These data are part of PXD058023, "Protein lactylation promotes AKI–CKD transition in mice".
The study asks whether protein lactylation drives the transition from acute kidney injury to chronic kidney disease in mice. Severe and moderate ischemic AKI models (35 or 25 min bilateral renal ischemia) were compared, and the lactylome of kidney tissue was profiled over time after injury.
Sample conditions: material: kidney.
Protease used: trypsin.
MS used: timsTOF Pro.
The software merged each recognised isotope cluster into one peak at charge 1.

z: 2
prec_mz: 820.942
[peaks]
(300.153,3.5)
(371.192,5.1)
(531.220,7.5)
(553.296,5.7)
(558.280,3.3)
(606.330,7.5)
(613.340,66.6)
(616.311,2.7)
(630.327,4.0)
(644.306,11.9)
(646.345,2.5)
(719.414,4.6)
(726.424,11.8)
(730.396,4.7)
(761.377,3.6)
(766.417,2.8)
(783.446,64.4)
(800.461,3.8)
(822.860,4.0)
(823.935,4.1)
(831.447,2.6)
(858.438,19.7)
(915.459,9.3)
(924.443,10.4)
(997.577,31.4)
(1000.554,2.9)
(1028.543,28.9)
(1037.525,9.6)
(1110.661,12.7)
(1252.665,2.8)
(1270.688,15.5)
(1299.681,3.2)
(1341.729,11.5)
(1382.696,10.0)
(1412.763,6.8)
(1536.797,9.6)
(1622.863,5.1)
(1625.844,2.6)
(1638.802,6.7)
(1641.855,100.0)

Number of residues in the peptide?
Residues: 14.

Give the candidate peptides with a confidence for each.
DLAAC[Carbamidomethyl]IK[hydroxyisobutyryl]GLPNVQR
Confidence: 90%

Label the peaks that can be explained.
y5	613.340
y6	726.424
y7	783.446
y8	997.577
y9	1110.661
y10	1270.688
y11	1341.729
y12	1412.763
b3	300.153
b4	371.192
b5	531.220
b6	644.306
b7	858.438
b8	915.459
b9	1028.543
y7-NH3	766.417
a6	616.311
a9	1000.554

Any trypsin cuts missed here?
None.

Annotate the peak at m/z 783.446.
Peak m/z 783.446 -> y7: the last 7 residues (GLPNVQR), charge 1+.